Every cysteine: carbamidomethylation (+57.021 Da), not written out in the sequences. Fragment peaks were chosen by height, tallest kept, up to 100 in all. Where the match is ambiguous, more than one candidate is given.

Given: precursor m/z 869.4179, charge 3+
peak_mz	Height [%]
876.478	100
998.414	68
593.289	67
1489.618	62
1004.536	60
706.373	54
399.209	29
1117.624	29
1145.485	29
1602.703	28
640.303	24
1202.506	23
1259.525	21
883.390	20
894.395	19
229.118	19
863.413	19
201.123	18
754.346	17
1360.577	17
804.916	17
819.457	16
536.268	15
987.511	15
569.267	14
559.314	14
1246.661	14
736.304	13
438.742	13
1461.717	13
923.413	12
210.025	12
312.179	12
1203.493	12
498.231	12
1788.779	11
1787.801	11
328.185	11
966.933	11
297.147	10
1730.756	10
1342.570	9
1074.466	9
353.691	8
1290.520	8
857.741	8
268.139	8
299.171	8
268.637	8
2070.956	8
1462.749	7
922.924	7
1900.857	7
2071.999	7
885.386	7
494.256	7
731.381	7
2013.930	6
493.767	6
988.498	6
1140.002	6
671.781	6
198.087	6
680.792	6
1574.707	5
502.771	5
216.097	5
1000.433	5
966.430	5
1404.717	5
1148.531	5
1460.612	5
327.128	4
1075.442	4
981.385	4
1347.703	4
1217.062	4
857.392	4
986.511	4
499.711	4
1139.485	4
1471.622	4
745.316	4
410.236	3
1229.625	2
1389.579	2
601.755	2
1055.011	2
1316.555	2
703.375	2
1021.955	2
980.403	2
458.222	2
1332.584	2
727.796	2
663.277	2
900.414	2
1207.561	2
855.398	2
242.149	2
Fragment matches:
y8 876.478
b9 998.414
y5 593.289
b14 1489.618
y9 1004.536
y6 706.373
y3 399.209
y10 1117.624
b10 1145.485
b15 1602.703
b6 640.303
b11 1202.506
b12 1259.525
b8 883.390
b17++ 894.395
parent-H2O+++ 863.413
b7 754.346
b13 1360.577
y15++ 804.916
y7 819.457
y4 536.268
y9-NH3 987.511
b5 569.267
y10++ 559.314
y11 1246.661
b14-H2O++ 736.304
y8++ 438.742
y2 312.179
b4 498.231
b17 1787.801
y5++ 297.147
b16 1730.756
b13-H2O 1342.570
y6++ 353.691
b2 268.139
int LQG 299.171
y4++ 268.637
b20 2070.956
b18 1900.857
b17-H2O++ 885.386
y9-NH3++ 494.256
y14++ 731.381
b19 2013.930
y9-H2O++ 493.767
b13-H2O++ 671.781
int GGT-H2O 198.087
b13++ 680.792
a15 1574.707
y9++ 502.771
int GGT 216.097
y13 1404.717
b9-NH3 981.385
y12 1347.703
b9++ 499.711
b14-H2O 1471.622
b14++ 745.316
y7++ 410.236
y11-NH3 1229.625
b11++ 601.755
y20++ 1055.011
b9-H2O 980.403
a13 1332.584
b23-H2O++ 1207.561
a8 855.398
int LQ 242.149
ID: [Gln->pyro-Glu]-QRTEAANEDFGGTELQGLLGHSHR
Estimated probability: 99%
Modifications: cyclisation to pyroglutamate on the N-terminus
Formula: C109H168N36O39
Precursor error: +1.9 ppm
Intensity explained: 81%
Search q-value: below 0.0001
Protein match: Protein smoothened (smo, P91682)
Protein positions: 991-1014
Taxon: Drosophila melanogaster
Stretches of unproven order: Q1-R2, T3-E4, H23-R24

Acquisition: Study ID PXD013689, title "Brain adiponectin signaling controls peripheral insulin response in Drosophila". The origin of the sample is Drosophila melanogaster. Experimental condition: material: whole larvae lysate; extract: anti-Myc immunoprecipitation. Proteins were digested with trypsin. Tandem mass spectra were obtained on Q Exactive.